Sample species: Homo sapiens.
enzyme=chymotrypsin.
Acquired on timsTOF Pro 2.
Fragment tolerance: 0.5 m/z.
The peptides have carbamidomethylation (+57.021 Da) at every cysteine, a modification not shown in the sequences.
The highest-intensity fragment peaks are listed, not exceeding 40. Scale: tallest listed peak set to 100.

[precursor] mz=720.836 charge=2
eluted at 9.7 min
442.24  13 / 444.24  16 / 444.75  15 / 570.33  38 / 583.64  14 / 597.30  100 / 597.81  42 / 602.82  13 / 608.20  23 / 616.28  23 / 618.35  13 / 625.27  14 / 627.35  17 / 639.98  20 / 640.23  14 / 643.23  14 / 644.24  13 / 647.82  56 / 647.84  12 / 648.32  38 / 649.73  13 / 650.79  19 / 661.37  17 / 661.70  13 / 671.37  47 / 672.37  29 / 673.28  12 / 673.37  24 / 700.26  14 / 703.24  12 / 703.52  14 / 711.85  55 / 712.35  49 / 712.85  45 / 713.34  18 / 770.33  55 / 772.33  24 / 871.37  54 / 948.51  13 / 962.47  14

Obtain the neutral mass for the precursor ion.
The m/z less the proton mass (1.00728), all multiplied by 2, is 1439.657 Da.

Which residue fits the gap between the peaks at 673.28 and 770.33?
The gap comes to 97.05. The residue that fits is proline (P), residue mass 97.05.

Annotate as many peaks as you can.
y5 (616.28); y6 (673.28); y7 (770.33); y8 (871.37); b5 (570.33); b6 (671.37); b9 (962.47); b11++ (597.30); b12++ or y12-H2O++ (647.82); precursor-H2O++ (711.85)

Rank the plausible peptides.
KPNMVTPGHACTQ
How sure: 99%

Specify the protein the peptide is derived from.
Fructose-bisphosphate aldolase A (ALDOA, P04075), residues 230 to 242.

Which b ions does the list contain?
b5, b6, b9 and b11.

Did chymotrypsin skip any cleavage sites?
Zero.